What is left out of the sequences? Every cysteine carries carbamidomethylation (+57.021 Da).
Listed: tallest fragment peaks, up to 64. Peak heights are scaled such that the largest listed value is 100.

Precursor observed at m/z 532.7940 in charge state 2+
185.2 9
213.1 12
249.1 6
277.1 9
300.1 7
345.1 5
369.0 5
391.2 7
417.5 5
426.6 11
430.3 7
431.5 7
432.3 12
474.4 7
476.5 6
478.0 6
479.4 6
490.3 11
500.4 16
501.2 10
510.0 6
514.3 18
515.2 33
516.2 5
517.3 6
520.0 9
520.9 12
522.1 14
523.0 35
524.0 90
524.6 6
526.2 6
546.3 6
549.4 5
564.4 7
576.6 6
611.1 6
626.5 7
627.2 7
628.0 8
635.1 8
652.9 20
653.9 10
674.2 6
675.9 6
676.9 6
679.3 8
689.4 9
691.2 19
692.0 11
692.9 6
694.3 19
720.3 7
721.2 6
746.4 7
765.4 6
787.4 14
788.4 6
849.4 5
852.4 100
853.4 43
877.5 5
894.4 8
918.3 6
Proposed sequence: LVSAGM(+15.99)VPFK
Certainty: secure
Mods: oxidation on M6
Calculated mass: 1063.5736 Da
Precursor error: -0.1 ppm
Matched intensity: 42%
Protein's organism: Ceratopteris richardii
Precursor neutral mass: 1063.573 Da
Labelled peaks: 185.2: a(2); 213.1: b(2); 277.1: y(2)-NH3; 300.1: b(3); 391.2: y(3); 426.6: y(8)^2+; 490.3: y(4); 524.0: parent-H2O^2+; 674.2: b(7); 694.3: y(6); 765.4: y(7); 852.4: y(8); 853.4: y(8) 13C; 918.3: b(9)

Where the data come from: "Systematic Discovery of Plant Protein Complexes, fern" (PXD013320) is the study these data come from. Taxonomy: Ceratopteris richardii. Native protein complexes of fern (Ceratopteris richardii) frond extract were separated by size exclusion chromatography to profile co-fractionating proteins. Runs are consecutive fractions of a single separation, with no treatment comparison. Experimental condition: run type: fraction series; material: frond extract; extract: native extract, size exclusion chromatography. Proteolysis was carried out with trypsin. Acquired on Orbitrap Fusion. Fragment tolerance: 0.5 m/z.